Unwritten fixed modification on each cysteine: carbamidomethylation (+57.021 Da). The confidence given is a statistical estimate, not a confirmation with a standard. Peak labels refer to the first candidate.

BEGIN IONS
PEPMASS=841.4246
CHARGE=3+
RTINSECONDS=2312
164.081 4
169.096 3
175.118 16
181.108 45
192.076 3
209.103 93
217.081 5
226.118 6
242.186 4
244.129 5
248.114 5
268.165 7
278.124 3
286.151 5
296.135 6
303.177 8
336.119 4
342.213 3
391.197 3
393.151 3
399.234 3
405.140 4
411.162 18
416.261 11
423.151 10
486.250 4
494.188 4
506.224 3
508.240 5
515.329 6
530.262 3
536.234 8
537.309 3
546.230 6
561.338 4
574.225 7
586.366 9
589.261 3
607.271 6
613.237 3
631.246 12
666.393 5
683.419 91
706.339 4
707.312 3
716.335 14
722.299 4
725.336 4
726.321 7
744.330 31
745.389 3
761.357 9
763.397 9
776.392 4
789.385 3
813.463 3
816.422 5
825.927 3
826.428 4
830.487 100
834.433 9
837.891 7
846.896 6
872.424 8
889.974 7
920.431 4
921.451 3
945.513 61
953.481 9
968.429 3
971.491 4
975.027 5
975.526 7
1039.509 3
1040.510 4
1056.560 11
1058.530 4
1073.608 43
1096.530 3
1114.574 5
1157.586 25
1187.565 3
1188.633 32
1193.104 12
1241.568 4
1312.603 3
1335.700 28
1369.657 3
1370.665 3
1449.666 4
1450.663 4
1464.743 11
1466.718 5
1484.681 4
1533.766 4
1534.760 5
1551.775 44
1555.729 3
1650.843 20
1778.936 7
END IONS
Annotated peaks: y1+ +R = 175.12; y2+ +Q = 303.18; y3+ +I = 416.26; y4+ +V = 515.33; y5+ +A = 586.37; y6+ +P = 683.42; y6++ = 342.21; y7+ +F = 830.49; y8+ +D = 945.51; y9+ +K = 1073.61; y9++ = 537.31; y10+ +D = 1188.63; y11+ +F = 1335.70; y12+ +E = 1464.74; y13+ +S = 1551.78; y13++ = 776.39; y14+ +V = 1650.84; y14++ = 825.93; y15+ +K = 1778.94; y15++ = 889.97; y17++ +GL = 975.03; y18++ +Y = 1056.56; y20++ +SD = 1157.59; y21++ +A = 1193.10; b2+ +HA = 209.10; b3+ +S = 296.14; b4+ +D = 411.16; b5+ +Y = 574.23; b6+ +G = 631.25; b7+ +L = 744.33; b8+ +K = 872.42; b9+ +V = 971.49; b9++ = 486.25; b10+ +S = 1058.53; b11+ +E = 1187.57; b13+ +FD = 1449.67; b13++ = 725.34; b14++ +K = 789.39; b15++ +D = 846.90; b16++ +F = 920.43; y2-NH3+ = 286.15; y3-NH3+ = 399.23; y6-NH3+ = 666.39; y7-NH3+ = 813.46; y13-H2O+ = 1533.77; y13-NH3+ = 1534.76; b3-H2O+ = 278.12; b4-H2O+ = 393.15; b6-H2O+ = 613.24; b7-H2O+ = 726.32; b9-H2O+ = 953.48; b10-H2O+ = 1040.51; b13-H2O++ = 716.34; b15-H2O++ = 837.89; a2+ = 181.11; a5+ = 546.23; int(PA) = 169.10; int(SE) = 217.08; int(LK) = 242.19; int(DK) = 244.13; int(PAV) = 268.17; int(DYG) = 336.12; int(FDK) = 391.20; int(SDYG) = 423.15; int(FDKD) = 506.22; y14++ iso1 = 826.43; y17++ iso1 = 975.53; b13+ iso1 = 1450.66
Sequences that fit:
1. HASDYGLKVSEFDKDFPAVIQR: 99%
Modified residues: none; Monoisotopic mass: 2521.2601 Da; Backbone bonds with an ion: 21 of 21; From protein: Dihydrolipoyl dehydrogenase (Fjoh_4676, A5FAU2); Protein positions: 63-84; Stretches of unproven order: none

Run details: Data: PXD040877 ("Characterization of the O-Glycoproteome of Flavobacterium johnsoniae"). The sample was taken from Flavobacterium johnsoniae UW101. Cleaved with trypsin. Instrument = Orbitrap Fusion Lumos.